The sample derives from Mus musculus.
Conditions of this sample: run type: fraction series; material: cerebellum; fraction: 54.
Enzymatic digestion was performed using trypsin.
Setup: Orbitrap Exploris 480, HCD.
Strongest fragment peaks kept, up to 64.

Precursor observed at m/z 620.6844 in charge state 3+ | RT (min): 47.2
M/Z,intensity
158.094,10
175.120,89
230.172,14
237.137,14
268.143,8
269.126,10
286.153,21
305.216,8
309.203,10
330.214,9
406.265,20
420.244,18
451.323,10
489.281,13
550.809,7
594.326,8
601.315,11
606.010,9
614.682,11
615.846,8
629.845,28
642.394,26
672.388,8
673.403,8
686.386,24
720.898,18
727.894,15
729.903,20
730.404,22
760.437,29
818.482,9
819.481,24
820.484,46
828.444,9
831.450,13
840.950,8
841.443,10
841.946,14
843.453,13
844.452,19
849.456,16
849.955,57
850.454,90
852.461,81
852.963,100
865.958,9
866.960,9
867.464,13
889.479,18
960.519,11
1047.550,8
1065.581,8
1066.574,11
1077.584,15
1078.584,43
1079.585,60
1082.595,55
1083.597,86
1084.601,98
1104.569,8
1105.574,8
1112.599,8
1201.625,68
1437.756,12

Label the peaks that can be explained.
175.120 (y1 +R), 489.281 (y4 +SVQ), 673.403 (y6 +AL), 760.437 (y7 +S), 889.479 (y8 +E), 960.519 (y9 +A), 1047.550 (y10 +S), 1104.569 (y11 +G), 1201.625 (y12 +P), 601.315 (y12++), 727.894 (y14++ +PR), 406.265 (b1 +[+304.2071]-T), 330.214 (b3++ +PR), 550.809 (b8++), 594.326 (b9++ +S), 629.845 (b10++ +A), 686.386 (b11++ +L), 729.903 (b12++ +S), 158.094 (y1-NH3), 286.153 (y2-NH3), 1437.756 (y14-NH3), 642.394 (b3-NH3), 1082.595 (b8-H2O), 720.898 (b12-H2O++), 614.682 (prec-H2O+++), 305.216 (intact tag), 730.404 (b12++ iso1), 1105.574 (y11 iso1)

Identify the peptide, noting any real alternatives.
[+304.2071]-TPRPGSAESALSVQR
Confidence in the match: confident, 99%

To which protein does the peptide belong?
Palmitoyltransferase ZDHHC8 (Zdhhc8, Q5Y5T5), residues 330 to 344.

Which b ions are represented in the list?
b1, b3, b8, b9, b10, b11 and b12.